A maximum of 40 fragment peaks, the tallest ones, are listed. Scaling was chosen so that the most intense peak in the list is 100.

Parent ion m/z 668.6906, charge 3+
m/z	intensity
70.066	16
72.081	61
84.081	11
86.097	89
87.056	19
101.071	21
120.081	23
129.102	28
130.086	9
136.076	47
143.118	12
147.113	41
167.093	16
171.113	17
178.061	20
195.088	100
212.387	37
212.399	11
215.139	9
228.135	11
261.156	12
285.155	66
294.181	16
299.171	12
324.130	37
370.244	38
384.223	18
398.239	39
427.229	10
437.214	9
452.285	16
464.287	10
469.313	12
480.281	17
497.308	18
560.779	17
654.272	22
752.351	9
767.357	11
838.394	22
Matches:
1. GHELTVDVYNGVQKGLFK - very likely, 90%
Molecular formula: C91H142N24O27
Precursor mass error: +1.2 ppm
Share of listed intensity explained: 56%
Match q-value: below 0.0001
From protein: Glucose-methanol-choline oxidoreductase (CNAG_05258, J9VS38)
Position in protein: 190-207
Precursor neutral mass: 2003.050 Da
Ion assignments: y1 (147.113) | y2 (294.181) | y4 (464.287) | b2 (195.088) | b3 (324.130) | b4 (437.214) | b7 (752.351) | y1-H2O (129.102) | y1-NH3 (130.086) | a2 (167.093) | internal LT (215.139) | internal VQ (228.135) | Imm-V (72.081) | Imm-K-NH3 (84.081) | Imm-L/I (86.097) | Imm-N (87.056) | Imm-Q (101.071) | Imm-F (120.081) | Imm-Y (136.076)
Another precursor seems to contribute: LGNLVAIYDDNK [z=2] - b2 (171.113) | y2 (261.156) | b3 (285.155) | b4 (398.239) | b5 (497.308) | y5 (654.272) | y6 (767.357) | y7 (838.394)

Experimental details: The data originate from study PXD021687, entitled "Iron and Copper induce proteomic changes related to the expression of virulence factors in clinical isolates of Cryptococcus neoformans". The sample is from Cryptococcus neoformans VNI. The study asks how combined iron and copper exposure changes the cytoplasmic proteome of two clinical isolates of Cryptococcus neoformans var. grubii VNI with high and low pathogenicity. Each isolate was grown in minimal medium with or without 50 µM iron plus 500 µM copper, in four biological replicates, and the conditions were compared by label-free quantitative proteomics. Experimental condition: strain: clinical isolate 2807 (VNI); material: cytoplasmic protein extract of yeast cells; medium: minimal medium. Digestion protease: trypsin. Acquisition was done on Q Exactive HF.